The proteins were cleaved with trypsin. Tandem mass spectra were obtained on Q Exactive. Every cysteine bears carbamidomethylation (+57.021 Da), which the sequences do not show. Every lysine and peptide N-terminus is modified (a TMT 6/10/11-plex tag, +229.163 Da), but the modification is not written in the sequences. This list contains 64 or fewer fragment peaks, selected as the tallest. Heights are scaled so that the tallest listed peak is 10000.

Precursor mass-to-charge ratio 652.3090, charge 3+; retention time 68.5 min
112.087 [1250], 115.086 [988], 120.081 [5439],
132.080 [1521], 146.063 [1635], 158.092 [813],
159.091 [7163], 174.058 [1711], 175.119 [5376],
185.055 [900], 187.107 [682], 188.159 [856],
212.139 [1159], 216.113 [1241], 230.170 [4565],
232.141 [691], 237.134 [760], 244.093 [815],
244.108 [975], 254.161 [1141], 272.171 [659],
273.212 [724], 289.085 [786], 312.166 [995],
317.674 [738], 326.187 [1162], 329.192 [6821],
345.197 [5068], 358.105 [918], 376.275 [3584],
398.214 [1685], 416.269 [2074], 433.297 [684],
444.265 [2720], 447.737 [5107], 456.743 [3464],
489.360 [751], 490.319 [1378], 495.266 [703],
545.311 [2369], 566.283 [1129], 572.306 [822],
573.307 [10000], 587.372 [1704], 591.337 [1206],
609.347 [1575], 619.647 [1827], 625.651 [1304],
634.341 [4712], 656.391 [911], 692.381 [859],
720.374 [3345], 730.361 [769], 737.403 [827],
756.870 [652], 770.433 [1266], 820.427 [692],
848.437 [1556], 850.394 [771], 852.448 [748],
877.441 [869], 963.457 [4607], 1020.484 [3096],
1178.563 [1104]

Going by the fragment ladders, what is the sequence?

For precursor m/z 652.3090 and charge 3+: neutral mass 1953.905 Da.

y ladder, starting at 19.018 for water plus a proton, read from the C-terminus:
y1 175.119: +156.101 = R
y2 232.141: +57.022 = G
y3 329.192: +97.051 = P
Remainder from the last y ion to MH+: 1625.72 = an open gap

b ladder (N-terminus first), start = proton (1.007):
b1 345.197: +344.190 = D with the terminal +229.16
b2 444.265: +99.068 = V
b3 573.307: +129.042 = E
b4 720.374: +147.067 = F
b5 848.437: +128.063 = Q
b6 963.457: +115.020 = D
b7 1020.484: +57.027 = G

Joining the ladders at b 1020.484 and y 329.192: 606.24 = an open gap

That gives DVEFQDG[gap 606.24]PGR; these steps do not settle the rest.

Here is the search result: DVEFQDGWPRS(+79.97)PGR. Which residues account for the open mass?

606.24 Da is WPRS(+79.97), whose residues add up to 606.232.
The peptide's calculated mass is 1953.894 Da.

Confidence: probable
Marked peaks: 112.087 [immonium R-NH3] | 120.081 [immonium F] | 158.092 [y1-NH3+] | 159.091 [immonium W] | 175.119 [y1+] | 216.113 [internal GW-CO] | 230.170 [cleaved tag] | 232.141 [y2+] | 244.093 [internal QD] | 244.108 [internal GW] | 254.161 [internal PR] | 312.166 [y3-NH3+] | 326.187 [y6-H3PO4++] | 329.192 [y3+] | 345.197 [b1+] | 398.214 [y4-H3PO4+] | 416.269 [a2+] | 444.265 [b2+] | 447.737 [y8-H3PO4++] | 545.311 [a3+] | 573.307 [b3+] | 619.647 [p-H3PO4+++] | 692.381 [a4+] | 720.374 [b4+] | 730.361 [b10++] | 756.870 [y13-H3PO4++] | 848.437 [b5+] | 963.457 [b6+] | 1020.484 [b7+]